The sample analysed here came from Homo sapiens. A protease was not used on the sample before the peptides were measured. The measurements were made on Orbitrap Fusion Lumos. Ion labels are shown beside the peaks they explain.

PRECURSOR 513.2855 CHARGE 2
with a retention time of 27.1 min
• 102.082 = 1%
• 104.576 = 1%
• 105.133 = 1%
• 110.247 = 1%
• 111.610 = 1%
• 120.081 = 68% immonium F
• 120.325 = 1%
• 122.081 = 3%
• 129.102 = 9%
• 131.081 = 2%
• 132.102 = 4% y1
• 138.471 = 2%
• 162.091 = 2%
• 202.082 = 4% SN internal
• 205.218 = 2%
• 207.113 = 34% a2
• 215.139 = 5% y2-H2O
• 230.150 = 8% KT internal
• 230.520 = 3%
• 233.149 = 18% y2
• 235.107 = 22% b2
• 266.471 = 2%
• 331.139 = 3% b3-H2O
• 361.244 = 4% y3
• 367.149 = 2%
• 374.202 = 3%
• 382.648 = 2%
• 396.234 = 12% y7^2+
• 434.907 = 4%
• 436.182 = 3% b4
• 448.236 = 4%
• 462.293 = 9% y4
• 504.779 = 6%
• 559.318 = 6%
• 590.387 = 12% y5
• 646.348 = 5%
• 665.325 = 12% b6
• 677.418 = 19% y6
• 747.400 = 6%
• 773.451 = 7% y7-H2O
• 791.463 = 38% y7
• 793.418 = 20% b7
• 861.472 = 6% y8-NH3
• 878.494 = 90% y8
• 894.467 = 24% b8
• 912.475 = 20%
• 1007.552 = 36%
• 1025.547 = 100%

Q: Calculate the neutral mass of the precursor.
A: Take the m/z, subtract 1.00728, multiply what remains by 2, and you get 1024.556 Da.

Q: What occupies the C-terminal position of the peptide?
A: L/I, leucine or isoleucine.

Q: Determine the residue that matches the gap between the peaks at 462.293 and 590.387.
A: Spacing 128.094 -> lysine (K), residue mass 128.095.

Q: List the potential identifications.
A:
1) FSNSKTKTL | 99%

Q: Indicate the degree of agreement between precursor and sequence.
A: The calculated m/z equals 513.2849; accordingly, the error equals +1.1 ppm.

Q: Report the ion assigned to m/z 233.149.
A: Ion y2 is the peak at m/z 233.149: the last 2 residues (TL), charge 1+.

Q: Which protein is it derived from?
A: Guanylate-binding protein 1 (GBP1, P32455), residues 274 to 282; number of other genes with the same peptide: 1.

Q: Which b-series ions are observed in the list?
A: b2, b4, b6, b7 and b8.